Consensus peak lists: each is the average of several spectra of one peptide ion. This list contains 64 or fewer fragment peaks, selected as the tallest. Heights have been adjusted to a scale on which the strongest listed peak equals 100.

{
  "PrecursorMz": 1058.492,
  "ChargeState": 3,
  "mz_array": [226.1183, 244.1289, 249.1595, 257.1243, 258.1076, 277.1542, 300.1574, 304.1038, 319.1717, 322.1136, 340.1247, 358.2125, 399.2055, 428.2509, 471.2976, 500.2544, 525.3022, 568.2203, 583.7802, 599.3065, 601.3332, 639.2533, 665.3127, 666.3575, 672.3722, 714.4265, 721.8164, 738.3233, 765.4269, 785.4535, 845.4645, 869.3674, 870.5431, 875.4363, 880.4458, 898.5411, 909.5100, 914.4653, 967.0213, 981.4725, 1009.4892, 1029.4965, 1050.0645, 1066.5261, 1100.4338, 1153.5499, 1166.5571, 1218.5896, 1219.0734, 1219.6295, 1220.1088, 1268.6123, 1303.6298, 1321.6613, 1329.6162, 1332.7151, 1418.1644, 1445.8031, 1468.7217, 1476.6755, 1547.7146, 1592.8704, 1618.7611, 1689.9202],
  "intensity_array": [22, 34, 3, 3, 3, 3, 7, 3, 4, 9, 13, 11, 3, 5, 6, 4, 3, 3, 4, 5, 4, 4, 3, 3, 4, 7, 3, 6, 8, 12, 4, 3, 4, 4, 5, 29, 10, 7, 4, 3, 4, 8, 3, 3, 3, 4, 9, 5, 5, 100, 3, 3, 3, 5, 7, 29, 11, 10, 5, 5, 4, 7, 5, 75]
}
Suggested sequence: DSHPMAVMC[Propionamide]GITGALAAFYHDSLDVNNPR - 99%
Mods: propionamide on C9
Explained peaks:
b3-H2O	322.1136
b3	340.1247
PMAV internal	399.2055
y4	500.2544
b5	568.2203
y10 2+	583.7802
b6	639.2533
y11 2+	665.3127
b14 2+	721.8164
b7	738.3233
b8	869.3674
y8	914.4653
y9	1029.4965
b10	1100.4338
y10	1166.5571
y22 2+	1218.5896
y22 2+ isotope	1219.0734
y24 2+	1303.6298
y11	1329.6162
y12	1476.6755
y13	1547.7146
y14	1618.7611

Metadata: Organism(s): Escherichia coli. Fragmentation type: HCD.